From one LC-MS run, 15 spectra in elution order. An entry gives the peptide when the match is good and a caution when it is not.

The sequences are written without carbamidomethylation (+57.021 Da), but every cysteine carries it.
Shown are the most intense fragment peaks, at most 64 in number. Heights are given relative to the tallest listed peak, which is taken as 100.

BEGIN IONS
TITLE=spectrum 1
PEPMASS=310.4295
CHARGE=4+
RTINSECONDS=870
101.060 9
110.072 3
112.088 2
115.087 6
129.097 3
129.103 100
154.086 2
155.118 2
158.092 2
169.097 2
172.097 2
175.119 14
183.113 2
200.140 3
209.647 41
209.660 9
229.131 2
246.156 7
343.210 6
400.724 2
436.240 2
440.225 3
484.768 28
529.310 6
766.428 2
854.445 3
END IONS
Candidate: AAKPADRPSVAR
Assignment confidence: very strong
Intensity explained: 32%
Backbone bonds with an ion: 7 of 11
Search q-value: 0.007
Fragment matches:
484.77: y9++
175.12: y1+
246.16: y2+
115.09: a2+
529.31: y5+
343.21: y6++
440.23: PADR internal
854.45: y8-NH3+
158.09: y1-NH3+
400.72: y7++
436.24: y8++
112.09: immonium R-NH3
229.13: y2-NH3+

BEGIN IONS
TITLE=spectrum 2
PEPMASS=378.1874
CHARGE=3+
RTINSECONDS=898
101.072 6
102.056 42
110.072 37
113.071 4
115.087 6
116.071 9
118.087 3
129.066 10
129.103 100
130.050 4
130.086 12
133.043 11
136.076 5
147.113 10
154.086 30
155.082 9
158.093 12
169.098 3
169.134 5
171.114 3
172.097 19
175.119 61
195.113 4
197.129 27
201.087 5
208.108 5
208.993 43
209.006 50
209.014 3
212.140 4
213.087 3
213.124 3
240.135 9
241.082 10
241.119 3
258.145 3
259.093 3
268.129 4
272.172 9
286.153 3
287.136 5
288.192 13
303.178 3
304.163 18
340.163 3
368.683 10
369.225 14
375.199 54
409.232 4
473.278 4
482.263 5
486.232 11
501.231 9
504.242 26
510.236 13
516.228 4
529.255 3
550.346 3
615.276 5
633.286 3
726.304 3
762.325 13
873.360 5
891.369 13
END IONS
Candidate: IKEEEEAER
Assignment confidence: very strong
Intensity explained: 36%
Backbone bonds with an ion: 8 of 8
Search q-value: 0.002
Fragment matches:
175.12: y1+
375.20: y3+
102.06: immonium E
504.24: y4+
304.16: y2+
510.24: y8++
891.37: y7+
762.33: y6+
158.09: y1-NH3+
486.23: y4-H2O+
501.23: y8-H2O++
482.26: b4-H2O+
873.36: y7-H2O+
287.14: y2-NH3+
615.28: y5-H2O+
516.23: KEEE internal
633.29: y5+
286.15: y2-H2O+

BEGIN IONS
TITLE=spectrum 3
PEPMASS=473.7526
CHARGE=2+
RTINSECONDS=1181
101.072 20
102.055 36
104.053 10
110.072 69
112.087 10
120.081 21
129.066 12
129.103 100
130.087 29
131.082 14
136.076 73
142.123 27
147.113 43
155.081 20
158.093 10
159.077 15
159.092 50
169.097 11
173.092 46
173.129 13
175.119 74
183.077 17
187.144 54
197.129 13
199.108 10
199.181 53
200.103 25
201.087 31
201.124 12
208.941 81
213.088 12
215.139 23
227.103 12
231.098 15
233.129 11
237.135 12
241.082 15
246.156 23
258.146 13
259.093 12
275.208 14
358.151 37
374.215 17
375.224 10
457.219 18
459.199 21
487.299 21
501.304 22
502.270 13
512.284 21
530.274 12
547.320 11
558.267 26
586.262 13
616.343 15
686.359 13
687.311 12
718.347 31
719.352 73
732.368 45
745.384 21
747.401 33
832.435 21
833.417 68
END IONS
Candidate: ITGYHVEK
Assignment confidence: moderate
Fragment matches:
129.10: y1-H2O+
136.08: immonium Y
110.07: immonium H
833.42: y7+
187.14: a2+
732.37: y6+
147.11: y1+
358.15: GYH internal
102.06: immonium E
130.09: y1-NH3+
215.14: b2+
459.20: TGYH internal
512.28: y4+
457.22: GYHV internal
258.15: y2-H2O+
197.13: b2-H2O+
375.22: y3+

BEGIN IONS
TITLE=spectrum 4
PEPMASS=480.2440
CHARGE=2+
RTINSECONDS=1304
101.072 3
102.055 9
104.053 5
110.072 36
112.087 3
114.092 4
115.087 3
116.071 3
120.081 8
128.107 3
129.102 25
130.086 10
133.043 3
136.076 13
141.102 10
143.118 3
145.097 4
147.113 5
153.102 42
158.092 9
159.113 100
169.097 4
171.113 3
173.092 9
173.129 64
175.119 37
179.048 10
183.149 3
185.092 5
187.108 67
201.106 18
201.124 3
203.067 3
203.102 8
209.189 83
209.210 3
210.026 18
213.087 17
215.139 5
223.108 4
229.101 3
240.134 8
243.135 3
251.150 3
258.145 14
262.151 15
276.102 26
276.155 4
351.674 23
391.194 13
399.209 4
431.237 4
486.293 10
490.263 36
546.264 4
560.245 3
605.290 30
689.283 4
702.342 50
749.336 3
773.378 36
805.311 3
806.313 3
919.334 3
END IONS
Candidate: SVAPDVSER
Assignment confidence: strong
Intensity explained: 48%
Backbone bonds with an ion: 6 of 8
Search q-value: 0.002
Fragment matches:
159.11: a2+
187.11: b2+
702.34: y6+
175.12: y1+
490.26: y4+
773.38: y7+
605.29: y5+
351.67: y6++
213.09: PD internal
258.15: b3+
391.19: y3+
102.06: immonium E
158.09: y1-NH3+
240.13: b3-H2O+
185.09: PD-CO internal
169.10: b2-H2O+
171.11: VA internal
143.12: VA-CO internal
112.09: immonium R-NH3

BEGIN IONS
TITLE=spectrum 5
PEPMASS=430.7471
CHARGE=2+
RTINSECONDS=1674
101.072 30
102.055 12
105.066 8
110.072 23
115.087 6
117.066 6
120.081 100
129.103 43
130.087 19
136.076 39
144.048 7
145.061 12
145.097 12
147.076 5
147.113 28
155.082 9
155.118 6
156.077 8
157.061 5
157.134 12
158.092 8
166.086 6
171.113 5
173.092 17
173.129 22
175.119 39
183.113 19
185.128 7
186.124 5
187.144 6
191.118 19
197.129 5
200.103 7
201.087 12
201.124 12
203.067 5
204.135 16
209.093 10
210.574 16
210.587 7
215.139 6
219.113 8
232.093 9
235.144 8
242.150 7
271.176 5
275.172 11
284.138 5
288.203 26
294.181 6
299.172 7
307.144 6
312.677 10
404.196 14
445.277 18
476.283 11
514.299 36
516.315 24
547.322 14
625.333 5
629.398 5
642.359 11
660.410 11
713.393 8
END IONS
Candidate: SGSLAGLAGK
Assignment confidence: strong
Intensity explained: 22%
Backbone bonds with an ion: 7 of 9
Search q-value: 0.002
Fragment matches:
129.10: y1-H2O+
147.11: y1+
516.32: y6+
130.09: y1-NH3+
445.28: y5+
204.14: y2+
145.06: b2+
275.17: y3+
232.09: b3+
117.07: a2+
629.40: y7+
186.12: y2-H2O+

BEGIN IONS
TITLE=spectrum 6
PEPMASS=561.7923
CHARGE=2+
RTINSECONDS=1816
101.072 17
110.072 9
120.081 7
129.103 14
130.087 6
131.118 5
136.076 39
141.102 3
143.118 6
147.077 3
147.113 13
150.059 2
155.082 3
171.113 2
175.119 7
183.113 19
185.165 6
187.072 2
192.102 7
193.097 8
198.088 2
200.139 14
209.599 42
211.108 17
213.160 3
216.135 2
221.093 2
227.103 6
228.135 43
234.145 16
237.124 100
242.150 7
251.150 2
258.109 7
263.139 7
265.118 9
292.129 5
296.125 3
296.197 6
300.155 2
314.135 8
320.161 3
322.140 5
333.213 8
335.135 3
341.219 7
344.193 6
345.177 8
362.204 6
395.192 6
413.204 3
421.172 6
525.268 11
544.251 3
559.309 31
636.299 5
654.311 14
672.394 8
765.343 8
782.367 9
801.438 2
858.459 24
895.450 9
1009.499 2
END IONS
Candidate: TYGEIPESVK
Assignment confidence: moderate
Fragment matches:
237.12: a2+
136.08: immonium Y
559.31: y5+
858.46: y8+
129.10: y1-H2O+
147.11: y1+
265.12: b2+
333.21: y3+
672.39: y6+
314.14: PES internal
130.09: y1-NH3+
322.14: b3+
413.20: PESV internal
296.13: PES-H2O internal
300.16: GEI internal
801.44: y7+

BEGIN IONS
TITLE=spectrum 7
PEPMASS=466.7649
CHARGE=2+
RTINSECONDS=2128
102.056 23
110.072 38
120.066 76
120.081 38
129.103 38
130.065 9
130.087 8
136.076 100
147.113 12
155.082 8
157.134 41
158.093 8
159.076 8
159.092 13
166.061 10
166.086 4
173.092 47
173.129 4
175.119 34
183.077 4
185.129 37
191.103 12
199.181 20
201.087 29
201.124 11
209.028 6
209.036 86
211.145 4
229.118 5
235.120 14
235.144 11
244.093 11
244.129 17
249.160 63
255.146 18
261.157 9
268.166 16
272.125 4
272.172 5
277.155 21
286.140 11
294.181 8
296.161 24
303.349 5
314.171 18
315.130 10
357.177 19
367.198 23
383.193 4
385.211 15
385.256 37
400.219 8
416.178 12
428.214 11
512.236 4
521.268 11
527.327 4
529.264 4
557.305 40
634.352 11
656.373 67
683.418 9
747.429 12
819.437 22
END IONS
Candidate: IYVGDLPR
Assignment confidence: strong
Intensity explained: 34%
Backbone bonds with an ion: 6 of 7
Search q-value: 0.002
Fragment matches:
136.08: immonium Y
656.37: y6+
249.16: a2+
557.31: y5+
385.26: y3+
175.12: y1+
819.44: y7+
277.16: b2+
255.15: y2-NH3+
385.21: VGDL internal
286.14: GDL internal
158.09: y1-NH3+
272.17: y2+
383.19: GDLP internal
272.13: VGD internal

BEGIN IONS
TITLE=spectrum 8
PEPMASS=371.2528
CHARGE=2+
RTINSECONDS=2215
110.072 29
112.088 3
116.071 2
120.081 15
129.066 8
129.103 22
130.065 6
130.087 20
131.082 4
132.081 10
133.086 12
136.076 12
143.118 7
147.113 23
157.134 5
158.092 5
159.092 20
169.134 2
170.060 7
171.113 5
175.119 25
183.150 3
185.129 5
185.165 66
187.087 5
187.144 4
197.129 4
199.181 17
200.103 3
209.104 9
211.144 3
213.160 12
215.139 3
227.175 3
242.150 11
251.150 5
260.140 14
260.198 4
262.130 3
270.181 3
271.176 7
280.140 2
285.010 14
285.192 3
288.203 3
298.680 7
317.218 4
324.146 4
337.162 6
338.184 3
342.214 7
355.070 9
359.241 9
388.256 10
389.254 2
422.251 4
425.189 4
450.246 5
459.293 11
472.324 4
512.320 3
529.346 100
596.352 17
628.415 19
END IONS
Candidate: LVGIALR
Assignment confidence: strong
Intensity explained: 41%
Backbone bonds with an ion: 6 of 6
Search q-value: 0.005
Fragment matches:
529.35: y5+
185.17: a2+
175.12: y1+
628.42: y6+
213.16: b2+
242.15: GIA internal
359.24: y3+
342.21: y3-NH3+
271.18: y2-NH3+
158.09: y1-NH3+
472.32: y4+
270.18: b3+
288.20: y2+
112.09: immonium R-NH3
512.32: y5-NH3+

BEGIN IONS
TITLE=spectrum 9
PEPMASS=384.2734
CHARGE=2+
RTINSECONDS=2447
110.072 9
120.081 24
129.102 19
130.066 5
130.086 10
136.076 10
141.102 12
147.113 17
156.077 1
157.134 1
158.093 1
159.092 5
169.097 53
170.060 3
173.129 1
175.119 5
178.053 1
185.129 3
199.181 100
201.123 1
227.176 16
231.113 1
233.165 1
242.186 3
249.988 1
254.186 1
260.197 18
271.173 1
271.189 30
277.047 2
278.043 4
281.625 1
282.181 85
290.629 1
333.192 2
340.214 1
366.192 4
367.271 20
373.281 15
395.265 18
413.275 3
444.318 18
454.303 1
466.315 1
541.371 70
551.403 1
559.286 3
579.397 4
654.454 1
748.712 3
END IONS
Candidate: LLPALIK
Assignment confidence: strong
Intensity explained: 83%
Backbone bonds with an ion: 6 of 6
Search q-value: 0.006
Fragment matches:
199.18: a2+
282.18: LPA internal
541.37: y5+
169.10: PA internal
271.19: y5++
367.27: a4+
129.10: y1-H2O+
260.20: y2+
444.32: y4+
395.27: b4+
147.11: y1+
227.18: b2+
373.28: y3+
141.10: PA-CO internal
130.09: y1-NH3+
242.19: y2-H2O+
185.13: AL internal
157.13: AL-CO internal
654.45: y6+

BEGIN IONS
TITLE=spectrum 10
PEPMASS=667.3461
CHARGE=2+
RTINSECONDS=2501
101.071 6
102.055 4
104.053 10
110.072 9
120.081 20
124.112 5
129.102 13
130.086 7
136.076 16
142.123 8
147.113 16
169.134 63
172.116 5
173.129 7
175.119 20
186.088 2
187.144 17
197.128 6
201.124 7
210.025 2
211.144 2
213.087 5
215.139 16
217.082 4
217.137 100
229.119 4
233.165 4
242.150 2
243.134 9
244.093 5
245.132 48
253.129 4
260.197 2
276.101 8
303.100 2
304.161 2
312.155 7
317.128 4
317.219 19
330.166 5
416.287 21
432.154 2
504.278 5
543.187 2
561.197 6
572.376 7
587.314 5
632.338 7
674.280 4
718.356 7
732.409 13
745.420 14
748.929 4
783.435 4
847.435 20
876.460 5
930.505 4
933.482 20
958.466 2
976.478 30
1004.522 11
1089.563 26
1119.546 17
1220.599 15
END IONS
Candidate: IMIEDCGVVGIK
Assignment confidence: very strong
Intensity explained: 52%
Backbone bonds with an ion: 10 of 11
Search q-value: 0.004
From protein: Peptidyl-prolyl cis-trans isomerase (A0A1I8HZ02)
Residues: 196-207
Species: Macrostomum lignano
Fragment matches:
217.14: a2+
245.13: b2+
976.48: y9+
1089.56: y10+
416.29: y4+
847.44: y8+
317.22: y3+
215.14: IE-CO internal
147.11: y1+
1220.60: y11+
129.10: y1-H2O+
732.41: y7+
104.05: immonium M
243.13: IE internal
572.38: y6+
130.09: y1-NH3+
317.13: CGV internal
102.06: immonium E
432.15: DCGV internal
958.47: y9-H2O+
260.20: y2+

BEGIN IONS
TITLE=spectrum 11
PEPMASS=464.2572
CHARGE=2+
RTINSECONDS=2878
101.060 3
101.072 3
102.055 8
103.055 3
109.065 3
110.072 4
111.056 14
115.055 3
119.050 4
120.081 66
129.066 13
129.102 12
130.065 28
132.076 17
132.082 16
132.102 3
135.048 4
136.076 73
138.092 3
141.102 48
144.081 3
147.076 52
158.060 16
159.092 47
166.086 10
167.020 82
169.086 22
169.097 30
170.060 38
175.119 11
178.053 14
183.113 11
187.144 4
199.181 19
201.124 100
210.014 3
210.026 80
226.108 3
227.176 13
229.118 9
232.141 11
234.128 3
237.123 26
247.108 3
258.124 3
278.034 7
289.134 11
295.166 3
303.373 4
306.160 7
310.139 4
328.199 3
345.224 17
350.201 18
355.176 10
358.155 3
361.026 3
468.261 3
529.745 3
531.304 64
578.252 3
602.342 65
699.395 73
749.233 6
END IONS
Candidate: DLPAWLGR
Assignment confidence: strong
Intensity explained: 34%
Backbone bonds with an ion: 6 of 7
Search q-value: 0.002
Fragment matches:
201.12: a2+
699.40: y6+
602.34: y5+
531.30: y4+
159.09: immonium W
350.20: y6++
345.22: y3+
232.14: y2+
175.12: y1+
355.18: PAW internal
229.12: b2+
468.26: LPAW internal
328.20: y3-NH3+

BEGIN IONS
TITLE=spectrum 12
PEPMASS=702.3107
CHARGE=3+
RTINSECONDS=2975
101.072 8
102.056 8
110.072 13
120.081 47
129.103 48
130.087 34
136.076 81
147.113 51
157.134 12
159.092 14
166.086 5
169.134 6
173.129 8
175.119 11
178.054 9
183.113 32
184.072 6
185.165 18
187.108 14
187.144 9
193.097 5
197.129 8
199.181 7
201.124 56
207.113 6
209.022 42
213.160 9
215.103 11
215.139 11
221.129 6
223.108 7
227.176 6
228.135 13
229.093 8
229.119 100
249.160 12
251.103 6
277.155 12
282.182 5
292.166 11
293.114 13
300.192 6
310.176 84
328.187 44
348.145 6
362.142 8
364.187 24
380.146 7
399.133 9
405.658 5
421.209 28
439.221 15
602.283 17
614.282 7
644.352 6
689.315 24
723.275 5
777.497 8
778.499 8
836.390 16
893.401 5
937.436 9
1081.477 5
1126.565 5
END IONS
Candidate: no peptide assigned

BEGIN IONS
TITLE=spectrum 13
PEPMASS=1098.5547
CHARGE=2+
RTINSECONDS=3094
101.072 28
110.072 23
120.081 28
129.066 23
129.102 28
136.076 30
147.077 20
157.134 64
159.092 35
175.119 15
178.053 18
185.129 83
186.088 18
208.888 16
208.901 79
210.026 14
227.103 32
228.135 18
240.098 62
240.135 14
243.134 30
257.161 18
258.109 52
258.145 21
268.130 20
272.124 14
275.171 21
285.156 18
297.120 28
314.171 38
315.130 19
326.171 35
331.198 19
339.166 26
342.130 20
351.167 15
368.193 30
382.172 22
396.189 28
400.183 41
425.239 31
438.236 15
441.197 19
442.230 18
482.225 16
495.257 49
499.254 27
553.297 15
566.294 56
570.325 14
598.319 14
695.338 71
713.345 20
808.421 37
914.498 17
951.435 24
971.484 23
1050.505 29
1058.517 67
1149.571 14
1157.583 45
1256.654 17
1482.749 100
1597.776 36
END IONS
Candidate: unknown

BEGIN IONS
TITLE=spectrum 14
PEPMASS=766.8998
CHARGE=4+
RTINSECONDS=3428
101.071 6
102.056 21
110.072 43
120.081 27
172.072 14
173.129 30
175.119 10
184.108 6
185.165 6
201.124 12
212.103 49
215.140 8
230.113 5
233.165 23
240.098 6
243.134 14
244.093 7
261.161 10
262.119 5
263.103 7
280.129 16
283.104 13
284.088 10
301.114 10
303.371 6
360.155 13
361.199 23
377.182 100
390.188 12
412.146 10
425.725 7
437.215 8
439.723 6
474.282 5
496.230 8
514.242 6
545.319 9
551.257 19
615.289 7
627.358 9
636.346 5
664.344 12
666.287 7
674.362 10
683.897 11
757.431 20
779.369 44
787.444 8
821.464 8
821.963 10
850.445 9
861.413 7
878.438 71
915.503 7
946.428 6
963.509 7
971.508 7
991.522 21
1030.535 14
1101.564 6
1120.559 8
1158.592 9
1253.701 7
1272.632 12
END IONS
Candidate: unidentified

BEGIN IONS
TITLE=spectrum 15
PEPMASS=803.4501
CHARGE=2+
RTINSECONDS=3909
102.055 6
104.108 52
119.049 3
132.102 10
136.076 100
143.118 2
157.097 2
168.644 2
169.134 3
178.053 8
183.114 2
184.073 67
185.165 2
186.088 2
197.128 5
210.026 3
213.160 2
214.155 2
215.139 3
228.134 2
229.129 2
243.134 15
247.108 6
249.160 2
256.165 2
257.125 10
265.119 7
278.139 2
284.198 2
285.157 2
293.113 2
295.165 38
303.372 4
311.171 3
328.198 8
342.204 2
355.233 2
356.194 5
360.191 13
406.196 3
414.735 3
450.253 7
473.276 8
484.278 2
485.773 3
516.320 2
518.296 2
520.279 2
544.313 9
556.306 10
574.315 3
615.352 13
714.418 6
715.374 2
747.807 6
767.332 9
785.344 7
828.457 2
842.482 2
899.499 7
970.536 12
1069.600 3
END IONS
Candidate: unknown

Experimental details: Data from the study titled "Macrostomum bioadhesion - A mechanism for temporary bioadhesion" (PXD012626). Organism of origin: Macrostomum lignano. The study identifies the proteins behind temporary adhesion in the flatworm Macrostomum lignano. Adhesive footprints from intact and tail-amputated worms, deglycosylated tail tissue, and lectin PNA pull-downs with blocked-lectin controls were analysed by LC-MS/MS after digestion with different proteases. Conditions of this sample: strain: DV1; material: tail tissue; extract: deglycosylated. The digest was prepared with trypsin. How were the spectra acquired? On Q Exactive, using HCD.